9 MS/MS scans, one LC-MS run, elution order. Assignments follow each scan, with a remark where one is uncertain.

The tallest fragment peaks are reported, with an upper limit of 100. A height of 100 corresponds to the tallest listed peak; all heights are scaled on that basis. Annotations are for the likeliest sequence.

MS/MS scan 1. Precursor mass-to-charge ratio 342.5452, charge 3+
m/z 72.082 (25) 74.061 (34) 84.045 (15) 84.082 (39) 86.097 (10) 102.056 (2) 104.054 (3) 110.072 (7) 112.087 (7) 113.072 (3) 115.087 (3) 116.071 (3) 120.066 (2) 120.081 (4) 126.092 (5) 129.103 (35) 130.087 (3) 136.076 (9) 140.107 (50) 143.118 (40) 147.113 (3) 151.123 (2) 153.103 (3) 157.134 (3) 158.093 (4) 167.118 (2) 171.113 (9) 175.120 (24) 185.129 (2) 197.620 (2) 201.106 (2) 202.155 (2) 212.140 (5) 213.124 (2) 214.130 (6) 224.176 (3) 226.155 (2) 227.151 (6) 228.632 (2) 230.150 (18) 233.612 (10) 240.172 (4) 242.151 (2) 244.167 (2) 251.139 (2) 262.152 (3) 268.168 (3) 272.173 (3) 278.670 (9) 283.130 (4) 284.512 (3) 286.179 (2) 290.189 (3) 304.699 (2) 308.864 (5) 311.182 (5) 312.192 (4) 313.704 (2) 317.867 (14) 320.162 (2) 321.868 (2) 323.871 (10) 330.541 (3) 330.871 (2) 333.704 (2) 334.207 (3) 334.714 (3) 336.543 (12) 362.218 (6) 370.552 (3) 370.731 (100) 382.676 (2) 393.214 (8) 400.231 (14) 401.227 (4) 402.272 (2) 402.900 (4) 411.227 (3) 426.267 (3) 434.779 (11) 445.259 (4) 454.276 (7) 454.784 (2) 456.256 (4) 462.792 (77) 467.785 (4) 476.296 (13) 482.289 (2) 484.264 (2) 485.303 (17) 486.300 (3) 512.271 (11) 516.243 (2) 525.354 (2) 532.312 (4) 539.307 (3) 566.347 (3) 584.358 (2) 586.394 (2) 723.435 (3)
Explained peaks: 175.120 [y1 +R], 400.231 [y3 +PQ], 278.670 [y4²⁺ +R], 370.731 [y5²⁺ +K(prop)], 462.792 [y6²⁺ +K(prop)], 308.864 [y6³⁺], 286.179 [b2 +TK(prop)], 313.704 [b4²⁺ +K(prop)R], 158.093 [y1-NH3], 539.307 [y4-NH3], 723.435 [y5-NH3], 362.218 [y5-NH3²⁺], 454.276 [y6-NH3²⁺], 268.168 [b2-H2O], 304.699 [b4-H2O²⁺], 74.061 [a1], 336.543 [precursor-H2O³⁺], 525.354 [int K(prop)K(prop)R], 566.347 [int K(prop)RPQ], 84.045 [Imm-Q-NH3], 112.087 [Imm-R-NH3]
Sequences that fit:
#1 TK(prop)K(prop)RPQR: probable, 90%
Theoretical neutral mass: 1024.6142 Da | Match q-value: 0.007

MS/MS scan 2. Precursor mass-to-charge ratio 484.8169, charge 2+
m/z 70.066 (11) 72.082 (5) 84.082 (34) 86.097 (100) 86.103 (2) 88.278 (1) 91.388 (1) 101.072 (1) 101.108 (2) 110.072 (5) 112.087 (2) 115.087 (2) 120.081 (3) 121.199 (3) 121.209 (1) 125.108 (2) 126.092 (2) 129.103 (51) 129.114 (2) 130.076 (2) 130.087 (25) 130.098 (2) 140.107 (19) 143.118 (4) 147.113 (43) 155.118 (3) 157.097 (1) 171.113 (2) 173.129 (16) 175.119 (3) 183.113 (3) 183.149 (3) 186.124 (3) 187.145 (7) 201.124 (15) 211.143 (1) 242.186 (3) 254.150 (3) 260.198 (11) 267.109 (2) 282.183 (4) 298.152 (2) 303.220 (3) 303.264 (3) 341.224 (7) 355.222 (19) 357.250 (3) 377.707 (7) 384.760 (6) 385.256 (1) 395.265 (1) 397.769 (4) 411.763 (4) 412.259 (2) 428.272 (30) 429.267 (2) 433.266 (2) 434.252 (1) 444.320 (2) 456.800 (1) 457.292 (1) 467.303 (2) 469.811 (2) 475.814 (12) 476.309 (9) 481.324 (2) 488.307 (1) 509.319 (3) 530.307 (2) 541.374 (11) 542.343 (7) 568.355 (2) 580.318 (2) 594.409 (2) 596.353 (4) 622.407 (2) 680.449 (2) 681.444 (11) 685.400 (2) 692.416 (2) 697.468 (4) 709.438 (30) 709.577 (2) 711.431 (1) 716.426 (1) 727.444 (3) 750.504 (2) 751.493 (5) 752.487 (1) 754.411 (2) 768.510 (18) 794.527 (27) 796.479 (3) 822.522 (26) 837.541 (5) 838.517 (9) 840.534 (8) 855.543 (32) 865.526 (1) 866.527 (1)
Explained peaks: 147.113 [y1 +K], 260.198 [y2 +L], 444.320 [y3 +K(prop)], 541.374 [y4 +P], 697.468 [y5 +R], 768.510 [y6 +A], 384.760 [y6²⁺], 855.543 [y7 +S], 428.272 [y7²⁺], 201.124 [b2 +LS], 709.438 [b6], 355.222 [b6²⁺], 822.522 [b7 +L], 411.763 [b7²⁺], 129.103 [y1-H2O], 130.087 [y1-NH3], 242.186 [y2-H2O], 680.449 [y5-NH3], 837.541 [y7-H2O], 838.517 [y7-NH3], 183.113 [b2-H2O], 254.150 [b3-H2O], 692.416 [b6-NH3], 173.129 [a2], 681.444 [a6], 794.527 [a7], 475.814 [precursor-H2O²⁺], 476.309 [precursor-NH3²⁺], 282.183 [int PK(prop)], 395.265 [int PK(prop)L], 509.319 [int ARPK(prop)], 70.066 [Imm-P], 84.082 [Imm-K-NH3], 86.097 [Imm-L/I], 101.108 [Imm-K], 112.087 [Imm-R-NH3], 129.114 [Imm-R]
Sequences that fit:
#1 LSARPK(prop)LK: probable, 90%
Theoretical neutral mass: 967.6179 Da | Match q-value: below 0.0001 | From protein: Glutathione S-transferase P (GSTP1, P09211) | Protein positions: 184-191 | Protein's organism: Homo sapiens

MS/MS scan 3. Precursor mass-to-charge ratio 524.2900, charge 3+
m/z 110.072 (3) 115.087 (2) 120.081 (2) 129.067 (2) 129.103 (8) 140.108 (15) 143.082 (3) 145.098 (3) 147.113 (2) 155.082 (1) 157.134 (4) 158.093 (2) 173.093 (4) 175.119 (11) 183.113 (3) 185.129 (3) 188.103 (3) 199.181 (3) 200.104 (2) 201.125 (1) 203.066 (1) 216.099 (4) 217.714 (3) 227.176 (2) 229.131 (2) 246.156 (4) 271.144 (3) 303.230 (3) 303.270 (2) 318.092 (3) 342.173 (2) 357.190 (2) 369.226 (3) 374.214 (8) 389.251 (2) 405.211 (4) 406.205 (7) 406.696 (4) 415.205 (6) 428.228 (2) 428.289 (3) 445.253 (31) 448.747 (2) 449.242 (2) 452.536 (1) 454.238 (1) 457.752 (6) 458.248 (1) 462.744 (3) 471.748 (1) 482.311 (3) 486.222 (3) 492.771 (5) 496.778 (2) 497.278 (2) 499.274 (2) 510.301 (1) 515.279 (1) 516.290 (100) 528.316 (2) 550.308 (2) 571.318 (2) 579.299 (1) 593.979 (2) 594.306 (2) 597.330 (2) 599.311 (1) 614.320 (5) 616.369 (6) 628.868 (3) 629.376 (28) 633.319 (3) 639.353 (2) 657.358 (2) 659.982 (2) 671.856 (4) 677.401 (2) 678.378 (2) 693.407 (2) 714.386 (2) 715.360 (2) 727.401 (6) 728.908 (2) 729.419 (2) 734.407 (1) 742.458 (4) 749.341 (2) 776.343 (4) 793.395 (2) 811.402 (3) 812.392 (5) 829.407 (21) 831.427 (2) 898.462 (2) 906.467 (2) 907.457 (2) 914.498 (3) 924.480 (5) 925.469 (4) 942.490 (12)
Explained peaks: 175.119 [y1 +R], 246.156 [y2 +A], 374.214 [y3 +Q], 445.253 [y4 +A], 516.290 [y5 +A], 629.376 [y6 +I], 742.458 [y7 +L], 914.498 [y9 +GD], 457.752 [y9²⁺], 728.908 [y13²⁺], 216.099 [b2 +NT], 528.316 [b4 +KK(prop)], 657.358 [b5 +E], 714.386 [b6 +G], 829.407 [b7 +D], 415.205 [b7²⁺], 942.490 [b8 +L], 471.748 [b8²⁺], 158.093 [y1-NH3], 229.131 [y2-NH3], 357.190 [y3-NH3], 428.228 [y4-NH3], 448.747 [y9-H2O²⁺], 449.242 [y9-NH3²⁺], 510.301 [b4-H2O], 639.353 [b5-H2O], 811.402 [b7-H2O], 406.205 [b7-H2O²⁺], 406.696 [b7-NH3²⁺], 924.480 [b8-H2O], 925.469 [b8-NH3], 462.744 [b8-H2O²⁺], 188.103 [a2], 115.087 [int AA-CO], 143.082 [int AA], 157.134 [int IA-CO], 185.129 [int IA], 199.181 [int LI-CO], 200.104 [int AQ], 227.176 [int LI], 486.222 [int K(prop)EGD]
Sequences that fit:
#1 NTKK(prop)EGDLIAAQAR: likely, 65%
#2 NTK(prop)KEGDLIAAQAR: unlikely, 25%
From protein: Prelamin-A/C (LMNA, P02545) | Protein positions: 120-133 | Protein's organism: Homo sapiens

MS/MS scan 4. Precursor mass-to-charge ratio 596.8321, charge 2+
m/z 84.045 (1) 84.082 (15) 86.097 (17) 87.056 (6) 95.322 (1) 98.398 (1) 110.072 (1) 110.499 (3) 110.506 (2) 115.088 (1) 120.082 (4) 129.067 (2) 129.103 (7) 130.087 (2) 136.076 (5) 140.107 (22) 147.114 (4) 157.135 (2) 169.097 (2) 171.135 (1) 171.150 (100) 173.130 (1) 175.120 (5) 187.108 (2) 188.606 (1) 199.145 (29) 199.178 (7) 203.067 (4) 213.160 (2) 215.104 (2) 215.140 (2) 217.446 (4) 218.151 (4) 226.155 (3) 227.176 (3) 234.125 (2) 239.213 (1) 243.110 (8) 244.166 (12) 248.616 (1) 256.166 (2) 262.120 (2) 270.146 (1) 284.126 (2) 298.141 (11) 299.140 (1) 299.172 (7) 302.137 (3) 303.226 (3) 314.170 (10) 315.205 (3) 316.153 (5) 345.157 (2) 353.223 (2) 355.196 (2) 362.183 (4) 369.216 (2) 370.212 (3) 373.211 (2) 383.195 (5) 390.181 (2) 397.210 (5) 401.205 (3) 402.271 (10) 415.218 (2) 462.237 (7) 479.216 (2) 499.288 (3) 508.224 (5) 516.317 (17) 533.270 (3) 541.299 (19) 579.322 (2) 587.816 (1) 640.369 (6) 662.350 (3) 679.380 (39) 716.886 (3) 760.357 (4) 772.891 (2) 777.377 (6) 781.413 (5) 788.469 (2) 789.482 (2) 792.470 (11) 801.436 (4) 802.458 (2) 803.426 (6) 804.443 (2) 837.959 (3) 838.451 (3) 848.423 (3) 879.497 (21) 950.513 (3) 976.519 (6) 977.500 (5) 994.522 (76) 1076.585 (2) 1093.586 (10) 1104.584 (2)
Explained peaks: 147.114 [y1 +K], 218.151 [y2 +A], 402.271 [y3 +K(prop)], 516.317 [y4 +N], 679.380 [y5 +Y], 792.470 [y6 +L], 879.497 [y7 +S], 994.522 [y8 +D], 1093.586 [y9 +V], 199.145 [b2 +VV], 314.170 [b3 +D], 401.205 [b4 +S], 129.103 [y1-H2O], 130.087 [y1-NH3], 499.288 [y4-NH3], 662.350 [y5-NH3], 976.519 [y8-H2O], 977.500 [y8-NH3], 383.195 [b4-H2O], 171.150 [a2], 373.211 [a4], 187.108 [int VD-CO], 203.067 [int DS], 215.104 [int VD], 256.166 [int K(prop)A], 284.126 [int VDS-H2O], 298.141 [int DSL-H2O], 299.172 [int NK(prop)], 302.137 [int VDS], 316.153 [int DSL], 370.212 [int NK(prop)A], 415.218 [int VDSL], 462.237 [int YNK(prop)], 479.216 [int DSLY], 533.270 [int YNK(prop)A], 84.082 [Imm-K-NH3], 86.097 [Imm-L/I], 87.056 [Imm-N], 136.076 [Imm-Y]
Sequences that fit:
#1 VVDSLYNK(prop)AK: probable, 90%
Theoretical neutral mass: 1191.6499 Da | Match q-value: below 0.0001 | From protein: 26S proteasome non-ATPase regulatory subunit 11 (PSMD11, O00231) | Protein positions: 410-419 | Protein's organism: Homo sapiens

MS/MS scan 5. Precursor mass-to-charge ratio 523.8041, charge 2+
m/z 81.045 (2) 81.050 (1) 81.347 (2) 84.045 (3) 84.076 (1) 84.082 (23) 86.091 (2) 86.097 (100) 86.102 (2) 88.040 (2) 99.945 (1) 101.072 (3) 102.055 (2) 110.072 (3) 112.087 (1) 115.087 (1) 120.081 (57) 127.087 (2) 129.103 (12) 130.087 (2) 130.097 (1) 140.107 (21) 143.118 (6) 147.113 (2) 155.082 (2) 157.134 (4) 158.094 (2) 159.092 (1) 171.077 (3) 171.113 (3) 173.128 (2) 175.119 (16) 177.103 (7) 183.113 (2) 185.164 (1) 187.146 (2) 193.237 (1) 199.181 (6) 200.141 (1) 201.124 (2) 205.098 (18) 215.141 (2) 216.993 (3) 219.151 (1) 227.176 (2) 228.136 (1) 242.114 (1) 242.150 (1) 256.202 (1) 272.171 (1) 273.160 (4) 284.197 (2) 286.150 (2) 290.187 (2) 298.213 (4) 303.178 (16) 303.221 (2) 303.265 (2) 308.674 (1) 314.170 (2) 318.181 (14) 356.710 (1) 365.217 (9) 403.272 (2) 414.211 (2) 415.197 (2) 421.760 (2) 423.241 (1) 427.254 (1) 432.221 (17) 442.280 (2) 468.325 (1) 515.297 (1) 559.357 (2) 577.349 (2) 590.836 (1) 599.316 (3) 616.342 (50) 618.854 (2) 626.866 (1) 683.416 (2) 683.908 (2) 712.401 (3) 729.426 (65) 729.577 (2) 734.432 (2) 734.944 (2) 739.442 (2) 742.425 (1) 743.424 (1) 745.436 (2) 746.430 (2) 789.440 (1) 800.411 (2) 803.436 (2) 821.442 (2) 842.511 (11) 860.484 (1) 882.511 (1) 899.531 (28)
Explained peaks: 175.119 [y1 +R], 303.178 [y2 +Q], 432.221 [y3 +E], 616.342 [y4 +K(prop)], 308.674 [y4²⁺], 729.426 [y5 +L], 365.217 [y5²⁺], 842.511 [y6 +I], 421.760 [y6²⁺], 899.531 [y7 +G], 205.098 [b2 +FG], 318.181 [b3 +I], 158.094 [y1-NH3], 286.150 [y2-NH3], 414.211 [y3-H2O], 415.197 [y3-NH3], 599.316 [y4-NH3], 712.401 [y5-NH3], 882.511 [y7-NH3], 177.103 [a2], 290.187 [a3], 143.118 [int GI-CO], 171.113 [int GI], 199.181 [int IL-CO], 227.176 [int IL], 284.197 [int GIL], 298.213 [int LK(prop)], 314.170 [int K(prop)E], 427.254 [int LK(prop)E], 84.045 [Imm-E-H2O], 86.097 [Imm-L/I], 101.072 [Imm-Q], 102.055 [Imm-E], 112.087 [Imm-R-NH3], 120.081 [Imm-F]
Sequences that fit:
#1 FGILK(prop)EQR: probable, 90%
Theoretical neutral mass: 1045.5920 Da | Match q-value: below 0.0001 | From protein: UAP56-interacting factor (FYTTD1, Q96QD9) | Protein positions: 295-302 | Protein's organism: Homo sapiens

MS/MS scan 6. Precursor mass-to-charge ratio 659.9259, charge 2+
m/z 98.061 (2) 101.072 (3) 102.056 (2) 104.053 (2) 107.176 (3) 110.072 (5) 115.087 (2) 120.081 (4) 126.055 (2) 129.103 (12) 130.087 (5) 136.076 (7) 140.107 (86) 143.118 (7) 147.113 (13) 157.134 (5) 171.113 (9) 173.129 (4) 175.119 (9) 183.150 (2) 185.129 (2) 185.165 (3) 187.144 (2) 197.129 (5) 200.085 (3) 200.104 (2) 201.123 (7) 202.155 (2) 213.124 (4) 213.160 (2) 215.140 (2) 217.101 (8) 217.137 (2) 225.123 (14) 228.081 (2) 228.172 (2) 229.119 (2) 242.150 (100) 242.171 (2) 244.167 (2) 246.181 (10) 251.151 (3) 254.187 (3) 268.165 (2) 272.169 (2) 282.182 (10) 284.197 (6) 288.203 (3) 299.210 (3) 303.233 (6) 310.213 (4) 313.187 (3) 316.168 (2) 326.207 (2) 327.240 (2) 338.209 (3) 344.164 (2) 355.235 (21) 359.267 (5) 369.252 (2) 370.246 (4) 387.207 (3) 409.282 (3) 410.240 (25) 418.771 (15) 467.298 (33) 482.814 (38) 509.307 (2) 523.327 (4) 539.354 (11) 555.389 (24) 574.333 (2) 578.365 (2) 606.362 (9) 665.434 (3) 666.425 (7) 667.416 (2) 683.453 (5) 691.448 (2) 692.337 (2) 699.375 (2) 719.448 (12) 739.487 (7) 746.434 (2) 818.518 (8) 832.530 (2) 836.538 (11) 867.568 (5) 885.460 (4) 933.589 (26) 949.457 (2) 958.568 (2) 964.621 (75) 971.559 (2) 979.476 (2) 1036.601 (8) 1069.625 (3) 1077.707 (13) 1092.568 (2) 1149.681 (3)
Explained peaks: 147.113 [y1 +K], 246.181 [y2 +V], 359.267 [y3 +I], 555.389 [y5 +PV], 683.453 [y6 +Q], 867.568 [y7 +K(prop)], 964.621 [y8 +P], 482.814 [y8²⁺], 1077.707 [y9 +L], 539.354 [y9²⁺], 242.150 [b2 +GK(prop)], 355.235 [b3 +L], 129.103 [y1-H2O], 130.087 [y1-NH3], 228.172 [y2-H2O], 666.425 [y6-NH3], 225.123 [b2-NH3], 338.209 [b3-NH3], 578.365 [b10-NH3²⁺], 327.240 [a3], 185.165 [int VI-CO], 197.129 [int PV], 213.160 [int VI], 254.187 [int PK(prop)-CO], 282.182 [int PK(prop)], 310.213 [int PVI], 313.187 [int K(prop)Q], 409.282 [int PVIV], 410.240 [int PK(prop)Q], 509.307 [int K(prop)QPV], 523.327 [int LPK(prop)Q], 606.362 [int PK(prop)QPV], 719.448 [int PK(prop)QPVI], 101.072 [Imm-Q]
Sequences that fit:
#1 GK(prop)LPK(prop)QPVIVK: probable, 90%
Theoretical neutral mass: 1317.8384 Da | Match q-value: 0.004 | From protein: Large ribosomal subunit protein uL15 (RPL27A, P46776) | Protein positions: 115-125 | Protein's organism: Homo sapiens

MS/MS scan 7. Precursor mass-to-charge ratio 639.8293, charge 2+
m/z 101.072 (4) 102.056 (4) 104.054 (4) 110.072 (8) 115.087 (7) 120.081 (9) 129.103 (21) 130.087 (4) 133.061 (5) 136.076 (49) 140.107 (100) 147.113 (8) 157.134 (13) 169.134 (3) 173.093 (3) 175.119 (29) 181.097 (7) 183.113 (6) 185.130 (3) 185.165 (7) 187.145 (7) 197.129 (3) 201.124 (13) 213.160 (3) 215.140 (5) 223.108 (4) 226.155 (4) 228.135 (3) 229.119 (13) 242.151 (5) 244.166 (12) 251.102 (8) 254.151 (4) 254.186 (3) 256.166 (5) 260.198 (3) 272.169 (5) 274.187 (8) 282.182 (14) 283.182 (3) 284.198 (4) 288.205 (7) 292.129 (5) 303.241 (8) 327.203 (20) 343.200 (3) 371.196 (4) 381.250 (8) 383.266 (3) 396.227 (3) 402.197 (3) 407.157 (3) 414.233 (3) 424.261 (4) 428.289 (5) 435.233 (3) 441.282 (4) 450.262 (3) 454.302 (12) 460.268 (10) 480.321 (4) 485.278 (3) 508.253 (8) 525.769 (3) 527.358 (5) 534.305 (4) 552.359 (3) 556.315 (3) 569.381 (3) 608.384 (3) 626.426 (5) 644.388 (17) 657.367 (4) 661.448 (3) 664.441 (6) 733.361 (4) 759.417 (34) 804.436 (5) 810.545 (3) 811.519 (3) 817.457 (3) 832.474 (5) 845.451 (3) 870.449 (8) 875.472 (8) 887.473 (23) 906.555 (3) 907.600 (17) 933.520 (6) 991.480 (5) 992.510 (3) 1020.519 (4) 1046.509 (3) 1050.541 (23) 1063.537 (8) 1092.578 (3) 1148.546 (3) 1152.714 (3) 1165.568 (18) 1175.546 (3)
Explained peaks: 175.119 [y1 +R], 274.187 [y2 +V], 460.268 [y3 +W], 644.388 [y4 +K(prop)], 759.417 [y5 +D], 887.473 [y6 +Q], 1050.541 [y7 +Y], 525.769 [y7²⁺], 1165.568 [y8 +D], 229.119 [b2 +LD], 870.449 [y6-NH3], 435.233 [y6-H2O²⁺], 1148.546 [y8-NH3], 201.124 [a2], 407.157 [int DYQ], 101.072 [Imm-Q], 136.076 [Imm-Y]
Sequences that fit:
#1 LDYQDK(prop)WVR: probable, 90%
Theoretical neutral mass: 1277.6404 Da | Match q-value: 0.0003 | From protein: Lysosomal alpha-mannosidase (MAN2B1, O00754) | Protein positions: 221-229 | Protein's organism: Homo sapiens

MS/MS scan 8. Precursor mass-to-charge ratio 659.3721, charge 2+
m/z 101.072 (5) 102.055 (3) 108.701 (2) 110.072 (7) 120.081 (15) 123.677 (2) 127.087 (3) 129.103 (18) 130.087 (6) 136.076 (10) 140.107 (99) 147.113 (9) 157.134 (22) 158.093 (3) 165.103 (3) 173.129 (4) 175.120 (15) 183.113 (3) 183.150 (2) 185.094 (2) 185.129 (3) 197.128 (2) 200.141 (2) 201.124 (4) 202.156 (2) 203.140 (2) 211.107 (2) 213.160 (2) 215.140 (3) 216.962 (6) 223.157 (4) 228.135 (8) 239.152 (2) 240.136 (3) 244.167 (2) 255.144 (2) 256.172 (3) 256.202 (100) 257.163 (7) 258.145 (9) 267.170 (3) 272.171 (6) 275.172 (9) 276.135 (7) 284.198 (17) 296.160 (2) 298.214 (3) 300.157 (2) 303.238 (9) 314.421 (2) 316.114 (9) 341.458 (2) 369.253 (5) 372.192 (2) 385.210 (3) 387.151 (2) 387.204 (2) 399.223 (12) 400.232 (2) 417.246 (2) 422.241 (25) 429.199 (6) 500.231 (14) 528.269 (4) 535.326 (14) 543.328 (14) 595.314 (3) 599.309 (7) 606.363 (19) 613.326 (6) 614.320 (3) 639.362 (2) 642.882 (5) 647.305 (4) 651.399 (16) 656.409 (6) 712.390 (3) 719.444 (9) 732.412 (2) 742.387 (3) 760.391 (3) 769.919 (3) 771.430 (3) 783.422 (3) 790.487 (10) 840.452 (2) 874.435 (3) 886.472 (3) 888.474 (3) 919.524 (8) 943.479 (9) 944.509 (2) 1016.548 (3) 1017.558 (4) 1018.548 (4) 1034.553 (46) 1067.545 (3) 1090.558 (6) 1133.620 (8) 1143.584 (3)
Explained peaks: 147.113 [y1 +K], 275.172 [y2 +Q], 422.241 [y3 +F], 535.326 [y4 +L], 606.363 [y5 +A], 719.444 [y6 +I], 790.487 [y7 +A], 919.524 [y8 +E], 1034.553 [y9 +D], 1133.620 [y10 +V], 284.198 [b2 +K(prop)V], 399.223 [b3 +D], 528.269 [b4 +E], 599.309 [b5 +A], 300.157 [b5²⁺], 712.390 [b6 +I], 783.422 [b7 +A], 129.103 [y1-H2O], 130.087 [y1-NH3], 257.163 [y2-H2O], 258.145 [y2-NH3], 1016.548 [y9-H2O], 267.170 [b2-NH3], 157.134 [a1], 256.202 [a2], 185.129 [int AI], 276.135 [int FQ], 298.214 [int IAL], 316.114 [int DEA], 369.253 [int AIAL], 385.210 [int EAIA], 429.199 [int DEAI], 101.072 [Imm-Q], 102.055 [Imm-E], 120.081 [Imm-F]
Sequences that fit:
#1 K(prop)VDEAIALFQK: probable, 90%
Theoretical neutral mass: 1316.7340 Da | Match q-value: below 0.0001 | From protein: Valine--tRNA ligase (VARS1, P26640) | Protein positions: 1252-1262 | Protein's organism: Homo sapiens

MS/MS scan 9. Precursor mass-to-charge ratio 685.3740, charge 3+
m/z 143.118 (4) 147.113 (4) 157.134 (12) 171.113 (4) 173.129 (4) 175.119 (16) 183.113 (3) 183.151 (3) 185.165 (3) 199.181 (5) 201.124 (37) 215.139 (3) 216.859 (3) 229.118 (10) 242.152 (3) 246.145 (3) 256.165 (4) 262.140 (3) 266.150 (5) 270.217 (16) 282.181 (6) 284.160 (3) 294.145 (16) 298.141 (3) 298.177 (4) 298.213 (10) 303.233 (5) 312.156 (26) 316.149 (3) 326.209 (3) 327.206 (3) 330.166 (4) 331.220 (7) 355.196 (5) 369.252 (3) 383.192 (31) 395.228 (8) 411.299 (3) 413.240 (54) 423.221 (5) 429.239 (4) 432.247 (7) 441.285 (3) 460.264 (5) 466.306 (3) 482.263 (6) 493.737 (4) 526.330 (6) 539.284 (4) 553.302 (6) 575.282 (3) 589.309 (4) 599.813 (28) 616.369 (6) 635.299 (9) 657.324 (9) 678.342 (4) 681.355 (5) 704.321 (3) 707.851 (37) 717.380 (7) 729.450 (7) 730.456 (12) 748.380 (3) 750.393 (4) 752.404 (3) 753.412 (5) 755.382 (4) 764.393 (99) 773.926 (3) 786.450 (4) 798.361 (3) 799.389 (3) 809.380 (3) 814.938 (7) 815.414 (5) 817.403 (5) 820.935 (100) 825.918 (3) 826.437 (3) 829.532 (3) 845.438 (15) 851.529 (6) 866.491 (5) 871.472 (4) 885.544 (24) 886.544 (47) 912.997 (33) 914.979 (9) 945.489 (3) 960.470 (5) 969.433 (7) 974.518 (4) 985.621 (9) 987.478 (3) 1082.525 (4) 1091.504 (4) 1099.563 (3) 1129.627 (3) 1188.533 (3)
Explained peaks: 175.119 [y1 +R], 331.220 [y2 +R], 460.264 [y3 +E], 589.309 [y4 +E], 493.737 [y8²⁺], 599.813 [y10²⁺ +VI], 657.324 [y11²⁺ +D], 707.851 [y12²⁺ +T], 764.393 [y13²⁺ +I], 820.935 [y14²⁺ +I], 912.997 [y15²⁺ +K(prop)], 229.118 [b2 +DL], 413.240 [b3 +K(prop)], 526.330 [b4 +I], 969.433 [y8-NH3], 1082.525 [y9-NH3], 755.382 [y13-H2O²⁺], 395.228 [b3-H2O], 201.124 [a2], 143.118 [int IG-CO], 171.113 [int IG], 215.139 [int IT], 270.217 [int LK(prop)-CO], 298.141 [int TDV-H2O], 298.213 [int LK(prop)], 312.156 [int ITD-H2O], 316.149 [int TDV], 330.166 [int ITD], 411.299 [int LK(prop)I], 429.239 [int ITDV]
Sequences that fit:
#1 DLK(prop)IITDVIGNPEEERR with an M+1 precursor: probable, 90%
Theoretical neutral mass: 2052.0851 Da | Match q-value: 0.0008 | From protein: SWI/SNF-related matrix-associated actin-dependent regulator of chromatin subfamily D member 2 (SMARCD2, Q92925) | Protein positions: 478-494 | Protein's organism: Homo sapiens

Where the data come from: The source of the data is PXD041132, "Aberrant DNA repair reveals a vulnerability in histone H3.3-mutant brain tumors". This sample is of Homo sapiens origin. The study asks how pediatric glioma histone H3.3 mutations (K27M, G34R, G34V) affect histone modifications alongside aberrant DNA repair. U2OS cells expressing SNAP-tagged wild-type or mutant H3.3 were extracted, and histone bands were profiled for post-translational modifications by label-free LC-MS/MS, with solvent blanks included. Sample conditions: strain: U2OS; material: cells (histone gel bands from total extract). Proteins were cut into peptides with trypsin. Spectra were acquired by HCD fragmentation; the instrument was Q Exactive HF.